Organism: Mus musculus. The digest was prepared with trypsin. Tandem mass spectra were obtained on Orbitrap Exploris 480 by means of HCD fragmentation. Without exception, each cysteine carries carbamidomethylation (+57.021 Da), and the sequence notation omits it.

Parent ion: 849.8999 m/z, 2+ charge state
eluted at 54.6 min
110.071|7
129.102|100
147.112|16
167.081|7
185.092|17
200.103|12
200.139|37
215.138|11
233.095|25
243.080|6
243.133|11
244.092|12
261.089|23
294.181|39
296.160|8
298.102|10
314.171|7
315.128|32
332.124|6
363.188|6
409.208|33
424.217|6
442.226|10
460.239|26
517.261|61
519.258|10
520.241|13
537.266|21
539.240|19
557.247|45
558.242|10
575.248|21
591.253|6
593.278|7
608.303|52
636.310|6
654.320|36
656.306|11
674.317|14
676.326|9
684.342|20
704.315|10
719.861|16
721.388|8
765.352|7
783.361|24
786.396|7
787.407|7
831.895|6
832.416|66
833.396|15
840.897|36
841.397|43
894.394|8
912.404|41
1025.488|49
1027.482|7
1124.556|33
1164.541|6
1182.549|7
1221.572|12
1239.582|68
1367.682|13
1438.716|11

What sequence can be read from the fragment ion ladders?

A precursor at m/z 849.8999 with charge 2+ means a neutral mass of 1697.785 Da.

y series read C-terminus first; origin at water plus a proton (19.018):
y1 147.112: +128.094 = K
y3 363.188: +216.076 = maybe D + T, or E + S; order not shown
y4 460.239: +97.051 = P
y5 517.261: +57.022 = G
y6 654.320: +137.059 = H
y7 783.361: +129.041 = E
y8 912.404: +129.043 = E
y9 1025.488: +113.084 = L/I
y10 1124.556: +99.068 = V
y12 1367.682: +243.126 = maybe D + K, or R + S; order not shown
y13 1438.716: +71.034 = A
What remains between the final y ion and the whole peptide (MH+)? 260.08 = maybe E + M; order not shown

b fragments, read from the N-terminus, starting with one proton (1.007):
b2 261.089: +260.082 = maybe E + M; order not shown
b3 332.124: +71.035 = A
b5 575.248: +243.124 = maybe D + K, or R + S; order not shown
b6 674.317: +99.069 = V
b7 787.407: +113.090 = L/I
b? 1182.549: +395.142 = a gap (residues unknown)

Partial sequence: [260.082]A[243.124]VLEEHGP[216.076]K. L = Leu or Ile.

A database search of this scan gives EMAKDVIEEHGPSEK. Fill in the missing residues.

- EM: calculated 260.083, observed 260.082
- KD: calculated 243.122, observed 243.124
- SE: calculated 216.075, observed 216.076
Calculated mass 1697.793 Da; observed 1697.785 Da.

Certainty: 99%
Fragment matches: y1-H2O at 129.102, y5 at 517.261, y9 at 1025.488, precursor-NH3^2 at 841.397, y8 at 912.404, internal-AK at 200.139, y6 at 654.320, precursor-H2O^2 at 840.897, y10 at 1124.556, y4 at 460.239, a2 at 233.095, y7 at 783.361, b2 at 261.089, b5 at 575.248, y12^2 at 684.342, internal-PS at 185.092, y13^2 at 719.861, y1 at 147.112, b6 at 674.317, y12 at 1367.682, b6-H2O at 656.306, internal-IE at 243.133, y13 at 1438.716, internal-IE-CO at 215.138, y4-H2O at 442.226, y8-H2O at 894.394, imm H at 110.071, b7 at 787.407, internal-PS-H2O at 167.081, y7-H2O at 765.352, b10 at 1182.549, b9-H2O at 1027.482, b10-H2O at 1164.541, y3 at 363.188, y6-H2O at 636.310, b2-H2O at 243.080, b3 at 332.124